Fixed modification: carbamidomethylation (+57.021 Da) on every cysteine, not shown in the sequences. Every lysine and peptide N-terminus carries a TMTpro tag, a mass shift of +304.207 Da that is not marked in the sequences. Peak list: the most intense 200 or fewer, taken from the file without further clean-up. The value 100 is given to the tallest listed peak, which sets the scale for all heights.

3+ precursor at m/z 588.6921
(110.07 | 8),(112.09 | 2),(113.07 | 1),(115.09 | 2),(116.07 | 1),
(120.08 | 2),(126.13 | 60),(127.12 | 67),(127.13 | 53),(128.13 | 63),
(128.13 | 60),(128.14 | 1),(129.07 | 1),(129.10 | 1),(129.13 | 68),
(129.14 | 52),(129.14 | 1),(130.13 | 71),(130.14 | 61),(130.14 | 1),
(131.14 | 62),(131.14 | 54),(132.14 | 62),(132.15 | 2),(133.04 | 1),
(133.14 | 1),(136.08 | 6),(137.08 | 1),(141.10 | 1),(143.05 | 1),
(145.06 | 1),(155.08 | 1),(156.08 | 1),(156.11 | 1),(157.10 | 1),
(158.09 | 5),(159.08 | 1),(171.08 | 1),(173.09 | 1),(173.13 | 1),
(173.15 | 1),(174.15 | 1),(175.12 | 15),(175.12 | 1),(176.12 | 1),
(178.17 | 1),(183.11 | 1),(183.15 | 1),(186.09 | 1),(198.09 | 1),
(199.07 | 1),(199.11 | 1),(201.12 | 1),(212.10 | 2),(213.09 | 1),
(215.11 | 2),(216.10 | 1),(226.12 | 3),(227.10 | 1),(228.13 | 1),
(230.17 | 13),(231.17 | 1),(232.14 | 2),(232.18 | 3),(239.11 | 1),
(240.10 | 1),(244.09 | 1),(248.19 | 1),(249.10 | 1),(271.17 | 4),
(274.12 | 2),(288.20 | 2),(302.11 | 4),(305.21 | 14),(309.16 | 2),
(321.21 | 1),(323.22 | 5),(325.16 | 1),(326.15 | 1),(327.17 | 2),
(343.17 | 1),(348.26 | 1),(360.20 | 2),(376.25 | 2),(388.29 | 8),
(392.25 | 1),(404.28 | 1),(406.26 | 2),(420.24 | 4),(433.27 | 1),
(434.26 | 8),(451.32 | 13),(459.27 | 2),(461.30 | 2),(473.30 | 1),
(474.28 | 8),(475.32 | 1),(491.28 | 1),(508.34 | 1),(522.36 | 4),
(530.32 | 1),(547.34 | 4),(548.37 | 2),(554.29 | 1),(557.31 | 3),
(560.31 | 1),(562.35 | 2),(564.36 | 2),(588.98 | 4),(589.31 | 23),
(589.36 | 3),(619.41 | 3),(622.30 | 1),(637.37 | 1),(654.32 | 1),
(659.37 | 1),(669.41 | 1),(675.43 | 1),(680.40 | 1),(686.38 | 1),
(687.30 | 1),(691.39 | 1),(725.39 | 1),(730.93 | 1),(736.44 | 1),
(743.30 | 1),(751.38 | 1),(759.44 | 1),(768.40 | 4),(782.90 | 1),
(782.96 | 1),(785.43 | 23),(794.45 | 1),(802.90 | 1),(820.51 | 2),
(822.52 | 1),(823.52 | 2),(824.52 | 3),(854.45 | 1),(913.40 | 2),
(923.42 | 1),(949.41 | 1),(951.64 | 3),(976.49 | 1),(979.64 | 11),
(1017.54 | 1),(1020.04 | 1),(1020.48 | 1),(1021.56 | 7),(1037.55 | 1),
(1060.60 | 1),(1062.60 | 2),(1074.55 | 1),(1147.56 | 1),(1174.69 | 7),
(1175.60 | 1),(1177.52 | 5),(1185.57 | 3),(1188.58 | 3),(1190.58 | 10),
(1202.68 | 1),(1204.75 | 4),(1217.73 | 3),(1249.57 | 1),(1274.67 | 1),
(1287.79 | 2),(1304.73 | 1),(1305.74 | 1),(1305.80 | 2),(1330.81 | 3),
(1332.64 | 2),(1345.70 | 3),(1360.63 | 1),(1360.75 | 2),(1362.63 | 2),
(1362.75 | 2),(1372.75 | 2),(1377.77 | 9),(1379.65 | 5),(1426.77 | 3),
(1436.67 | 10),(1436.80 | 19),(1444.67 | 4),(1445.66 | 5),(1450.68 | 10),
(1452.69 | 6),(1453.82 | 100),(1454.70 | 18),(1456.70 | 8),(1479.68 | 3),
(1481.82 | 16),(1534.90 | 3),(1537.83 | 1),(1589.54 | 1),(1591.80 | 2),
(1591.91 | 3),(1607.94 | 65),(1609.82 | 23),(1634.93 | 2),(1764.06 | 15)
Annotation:
immonium R-NH3: 112.09
reporter ion: 126.13
reporter ion: 127.12
reporter ion: 127.13
reporter ion: 128.13
reporter ion: 128.13
reporter ion: 128.14
reporter ion: 129.13
reporter ion: 129.14
reporter ion: 129.14
reporter ion: 130.13
reporter ion: 130.14
reporter ion: 130.14
reporter ion: 131.14
reporter ion: 131.14
reporter ion: 132.14
reporter ion: 132.15
reporter ion: 133.14
y1-NH3: 158.09
y1: 175.12
y1 M+1: 176.12
y2-NH3: 215.11
y2: 232.14
tag ion: 305.21
y3-NH3: 343.17
y3: 360.20
a1: 406.26
b1: 434.26
y4: 459.27
b2: 547.34
y5: 560.31
y7-NH3: 768.40
y7: 785.43
a3: 951.64
b3: 979.64
b5: 1204.75
y8: 1217.73
b6-H2O: 1287.79
b6: 1305.80
y9: 1330.81
p: 1764.06
Interpretation: ELKPQTVQGR, probability 99%
Molecular formula: C65[13C]14H136N18[15N]4O22; Calculated monoisotopic mass: 1763.0551 Da; Error: -0.3 ppm; Explained intensity: 59%; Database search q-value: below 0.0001; Organism: Mus musculus; Precursor neutral mass: 1763.054 Da; Order not fixed by the main ion series: P4-Q5

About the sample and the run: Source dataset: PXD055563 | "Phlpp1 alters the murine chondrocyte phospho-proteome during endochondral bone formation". The sample was taken from Mus musculus. Sample conditions: material: chondrocytes; extract: total protein (unenriched); fraction: 09. Enzyme used for proteolysis: trypsin. Recorded on Orbitrap Fusion Lumos.